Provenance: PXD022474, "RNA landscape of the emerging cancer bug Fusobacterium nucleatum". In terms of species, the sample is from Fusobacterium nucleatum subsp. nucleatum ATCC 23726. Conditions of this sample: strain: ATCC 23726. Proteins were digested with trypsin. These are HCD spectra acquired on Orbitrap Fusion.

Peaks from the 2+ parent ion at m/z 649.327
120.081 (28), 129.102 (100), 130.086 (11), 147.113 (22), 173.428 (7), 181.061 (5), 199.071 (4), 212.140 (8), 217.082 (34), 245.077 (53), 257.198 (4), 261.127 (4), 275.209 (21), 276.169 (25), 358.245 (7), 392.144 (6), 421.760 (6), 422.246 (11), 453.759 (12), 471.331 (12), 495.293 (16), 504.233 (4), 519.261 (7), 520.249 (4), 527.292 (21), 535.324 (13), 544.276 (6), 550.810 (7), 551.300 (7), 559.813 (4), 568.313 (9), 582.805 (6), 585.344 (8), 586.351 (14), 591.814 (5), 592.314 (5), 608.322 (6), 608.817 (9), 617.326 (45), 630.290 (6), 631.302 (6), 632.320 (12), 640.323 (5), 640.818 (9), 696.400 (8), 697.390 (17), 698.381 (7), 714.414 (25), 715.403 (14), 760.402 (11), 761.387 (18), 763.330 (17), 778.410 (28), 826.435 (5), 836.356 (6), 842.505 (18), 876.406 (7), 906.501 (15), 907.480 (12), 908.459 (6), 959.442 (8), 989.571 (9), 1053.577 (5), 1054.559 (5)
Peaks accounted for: 147.113 -> y1 | 275.209 -> y2 | 422.246 -> y3 | 535.324 -> y4 | 778.410 -> y6 | 906.501 -> y7 | 453.759 -> y7^2 | 1053.577 -> y8 | 527.292 -> y8^2 | 591.814 -> y9^2 | 245.077 -> b2 | 392.144 -> b3 | 520.249 -> b4 | 763.330 -> b6 | 876.406 -> b7 | 129.102 -> y1-18 | 130.086 -> y1-17 | 257.198 -> y2-18 | 358.245 -> y3-64 | 471.331 -> y4-64 | 714.414 -> y6-64 | 760.402 -> y6-18 | 761.387 -> y6-17 | 842.505 -> y7-64 | 421.760 -> y7-64^2 | 495.293 -> y8-64^2 | 559.813 -> y9-64^2 | 582.805 -> y9-18^2 | 630.290 -> b5-18 | 959.442 -> b8-64 | 217.082 -> a2 | 617.326 -> prec-64^2 | 640.323 -> prec-18^2 | 640.818 -> prec-17^2 | 261.127 -> int(LM[Oxidation]) | 276.169 -> int(FK) | 120.081 -> F immonium | 592.314 -> y9^2 iso1
Candidates:
- DEFKQDLM[Oxidation]KK - 99%
Mods: oxidation on M8
Formula: C56H92N14O19S
Bond coverage: 8 of 9
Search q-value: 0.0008
From protein: UDP-N-acetylglucosamine 4,6-dehydratase (pseB, D5RFG3)
Taxon: Fusobacterium nucleatum
Precursor neutral mass: 1296.639 Da